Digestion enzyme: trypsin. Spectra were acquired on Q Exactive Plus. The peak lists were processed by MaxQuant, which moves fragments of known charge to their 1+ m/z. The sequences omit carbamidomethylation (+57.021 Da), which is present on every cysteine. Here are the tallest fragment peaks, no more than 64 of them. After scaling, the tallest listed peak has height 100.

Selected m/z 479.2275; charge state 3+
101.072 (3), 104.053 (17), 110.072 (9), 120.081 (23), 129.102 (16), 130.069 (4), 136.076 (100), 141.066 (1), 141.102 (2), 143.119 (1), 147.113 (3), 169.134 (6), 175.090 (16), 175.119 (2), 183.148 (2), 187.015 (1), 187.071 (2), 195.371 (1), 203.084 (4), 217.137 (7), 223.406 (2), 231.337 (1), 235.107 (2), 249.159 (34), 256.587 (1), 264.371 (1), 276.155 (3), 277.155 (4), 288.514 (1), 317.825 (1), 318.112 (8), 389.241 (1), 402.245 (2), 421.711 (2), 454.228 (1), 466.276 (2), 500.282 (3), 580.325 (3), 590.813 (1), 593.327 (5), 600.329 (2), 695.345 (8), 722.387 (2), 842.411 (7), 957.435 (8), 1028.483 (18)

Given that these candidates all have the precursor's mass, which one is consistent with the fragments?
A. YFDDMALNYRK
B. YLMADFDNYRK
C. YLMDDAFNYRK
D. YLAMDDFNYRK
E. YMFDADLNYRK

Select B (YLMADFDNYRK).

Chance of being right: 0.99
Fragment assignments:
- y1 +K, 147.113
- y3 +YR, 466.276
- y4 +N, 580.325
- y5 +D, 695.345
- y6 +F, 842.411
- y6++, 421.711
- y7 +D, 957.435
- y8 +A, 1028.483
- b2 +YL, 277.155
- y1-H2O, 129.102
- a2, 249.159
- internal MA-CO, 175.090
- internal AD, 187.071
- internal MA, 203.084
- internal MAD, 318.112
- imm. M, 104.053
- imm. F, 120.081
- imm. Y, 136.076